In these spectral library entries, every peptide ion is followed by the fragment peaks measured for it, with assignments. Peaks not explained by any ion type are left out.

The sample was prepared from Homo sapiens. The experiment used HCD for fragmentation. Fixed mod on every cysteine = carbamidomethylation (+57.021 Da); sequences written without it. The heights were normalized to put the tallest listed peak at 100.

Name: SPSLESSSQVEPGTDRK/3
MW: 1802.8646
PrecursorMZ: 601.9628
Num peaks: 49
101.072 11 Q immonium
102.056 17 E immonium
129.102 12 y1-H2O
130.086 5 y1-NH3
147.113 13 y1
157.098 14 a2
173.129 7 int(SL-CO)
183.112 2 int(SL-H2O)
185.092 15 b2
198.087 3 int(SQ-H2O)
201.124 8 int(SL)
216.096 4 int(SQ)
229.118 4 int(VE)
243.133 2 int(LE)
254.114 6 b3-H2O
272.124 7 b3
303.213 12 y2
330.164 2 int(SLE)
337.185 30 y6++
357.212 2 a4
367.195 2 b4-H2O
371.154 2 int(PGTD)
385.209 2 b4
392.698 6 y7-H2O++
427.216 4 int(PSLE)
496.239 2 b5-H2O
514.254 9 b5
576.313 10 y5
583.269 4 b6-H2O
645.810 4 y12++
646.313 4 y12++ 13C
655.343 4 y6-H2O
670.296 6 b7-H2O
673.363 100 y6
688.304 4 b7
710.333 5 y13++
710.834 5 y13++ 13C
757.331 5 b8-H2O
775.342 2 b8
784.384 5 y7-H2O
802.406 21 y7
810.388 5 y15++
810.896 7 y15++ 13C
885.393 9 b9-H2O
886.385 5 b9-NH3
901.476 12 y8
903.403 12 b9
1002.455 4 b10
1116.552 2 y10
Confidence: 0.99

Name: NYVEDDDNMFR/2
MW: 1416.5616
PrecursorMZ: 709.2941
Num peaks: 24
102.056 6 E immonium
120.082 8 F immonium
136.076 41 Y immonium
175.120 16 y1
201.125 25 int(VE-CO)
229.119 29 int(VE)
235.146 7 int(YV-CO)
250.120 100 a2
261.088 5 b2-NH3
263.141 2 int(YV)
278.115 38 b2
305.159 2 y2-NH3
322.189 6 y2
359.175 5 b3-H2O
360.157 5 b3-NH3
377.184 26 b3
453.233 2 y3
567.274 18 y4
682.300 13 y5
797.326 16 y6
912.359 29 y7
1023.391 11 y8-H2O
1041.398 71 y8
1140.468 62 y9
Confidence: 0.99